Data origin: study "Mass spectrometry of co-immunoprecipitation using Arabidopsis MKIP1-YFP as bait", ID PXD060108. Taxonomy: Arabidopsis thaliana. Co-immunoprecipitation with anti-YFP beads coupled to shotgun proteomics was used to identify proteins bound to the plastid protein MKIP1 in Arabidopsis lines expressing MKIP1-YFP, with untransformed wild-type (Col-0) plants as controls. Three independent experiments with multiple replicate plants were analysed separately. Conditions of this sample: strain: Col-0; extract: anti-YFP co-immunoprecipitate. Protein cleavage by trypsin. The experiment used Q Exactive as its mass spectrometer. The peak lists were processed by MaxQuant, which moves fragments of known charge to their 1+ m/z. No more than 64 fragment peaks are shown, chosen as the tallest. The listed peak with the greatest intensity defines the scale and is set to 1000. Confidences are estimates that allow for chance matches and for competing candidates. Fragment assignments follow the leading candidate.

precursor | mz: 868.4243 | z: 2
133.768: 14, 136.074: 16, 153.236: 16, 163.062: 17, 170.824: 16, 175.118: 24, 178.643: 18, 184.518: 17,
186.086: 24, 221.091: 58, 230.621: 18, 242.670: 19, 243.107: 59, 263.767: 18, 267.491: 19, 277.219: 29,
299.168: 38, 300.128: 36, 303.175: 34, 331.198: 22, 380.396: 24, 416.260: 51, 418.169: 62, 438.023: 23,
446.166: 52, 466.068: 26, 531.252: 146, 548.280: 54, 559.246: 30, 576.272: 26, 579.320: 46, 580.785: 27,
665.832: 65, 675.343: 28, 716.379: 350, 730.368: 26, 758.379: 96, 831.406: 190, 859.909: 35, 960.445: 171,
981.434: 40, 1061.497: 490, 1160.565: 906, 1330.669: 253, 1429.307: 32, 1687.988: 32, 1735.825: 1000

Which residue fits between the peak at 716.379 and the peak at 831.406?
A residue mass of 115.027, that of aspartate (D), matches the observed gap of 115.027.

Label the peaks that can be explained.
175.118: y_1 +R; 303.175: y_2 +Q; 416.260: y_3 +L; 579.320: y_4 +Y; 716.379: y_5 +H; 831.406: y_6 +D; 960.445: y_7 +E; 1061.497: y_8 +T; 531.252: y_8^2+; 1160.565: y_9 +V; 580.785: y_9^2+; 1330.669: y_11 +GI; 665.832: y_11^2+; 758.379: y_13^2+ +GQ; 221.091: b_2 +YG; 576.272: b_6; 675.343: b_7 +V; 446.166: b_5-NH3; 559.246: b_6-NH3; 548.280: a_6; 859.909: parent-NH3^2+; 1735.825: parent; 186.086: int. GQ; 243.107: int. GGQ; 299.168: int. QGI; 300.128: int. GGQG; 136.074: imm. Y

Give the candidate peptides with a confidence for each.
YGGQGIVTEDHYLQR (0.99)

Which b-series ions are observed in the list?
b2, b6 and b7.

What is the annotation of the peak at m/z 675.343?
m/z 675.343 = b_7; the first 7 residues (YGGQGIV), charge 1+.

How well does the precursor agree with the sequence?
Theory gives m/z 868.4236; the error is then +0.9 ppm.